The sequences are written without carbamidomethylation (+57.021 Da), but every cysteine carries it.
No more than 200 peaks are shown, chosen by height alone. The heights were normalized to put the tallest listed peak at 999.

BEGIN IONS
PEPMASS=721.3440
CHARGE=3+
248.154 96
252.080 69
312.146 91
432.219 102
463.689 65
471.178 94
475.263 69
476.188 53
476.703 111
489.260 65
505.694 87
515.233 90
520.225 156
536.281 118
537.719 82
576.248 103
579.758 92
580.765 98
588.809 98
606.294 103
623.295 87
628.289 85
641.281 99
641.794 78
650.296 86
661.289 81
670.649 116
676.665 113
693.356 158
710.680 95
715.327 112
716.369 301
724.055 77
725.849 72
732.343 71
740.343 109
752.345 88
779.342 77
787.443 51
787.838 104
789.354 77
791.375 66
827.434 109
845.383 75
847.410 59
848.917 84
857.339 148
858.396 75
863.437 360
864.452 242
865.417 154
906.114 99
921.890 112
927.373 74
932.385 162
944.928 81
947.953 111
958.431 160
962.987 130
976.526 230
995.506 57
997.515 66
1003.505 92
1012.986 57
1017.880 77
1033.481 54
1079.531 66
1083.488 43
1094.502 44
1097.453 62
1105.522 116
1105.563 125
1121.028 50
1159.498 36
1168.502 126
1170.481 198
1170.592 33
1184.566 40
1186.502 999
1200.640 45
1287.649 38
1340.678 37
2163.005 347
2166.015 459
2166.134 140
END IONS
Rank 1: HMKDDTESLEIFQNEVAR (good, 90%)
Precursor mass error: -0.4 ppm
Cleavages seen: 6 of 17
Source protein: Endoplasmic reticulum resident protein 44 (Erp44, Q9D1Q6)
Residues: 268-285
Precursor neutral mass: 2161.010 Da
Stretches of unproven order: M2-E7, S8-L9, Q13-R18
Interpreted peaks: 432.219 y7(2+), 463.689 b8-H2O(2+), 520.225 b9-H2O(2+), 641.281 b11-H2O(2+), 641.794 b11-NH3(2+), 650.296 b11(2+), 715.327 p-H2O(3+), 716.369 y6, 779.342 b13-NH3(2+), 857.339 b7, 863.437 y7, 976.526 y8, 1012.986 y17(2+), 1105.563 y9, 1168.502 b10-H2O, 1186.502 b10, 1200.640 y10-H2O, 1287.649 y11-H2O

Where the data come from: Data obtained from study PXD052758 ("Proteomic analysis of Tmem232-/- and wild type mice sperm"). Organism of origin: Mus musculus. Conditions of this sample: material: sperm from caudal epididymis; time: 8 weeks old; multiplexed genotypes: Tmem232 knockout and wild type. The protease used was trypsin. Which instrument? timsTOF Pro. Where isotope peaks gave a fragment's charge, it was converted to its singly charged m/z.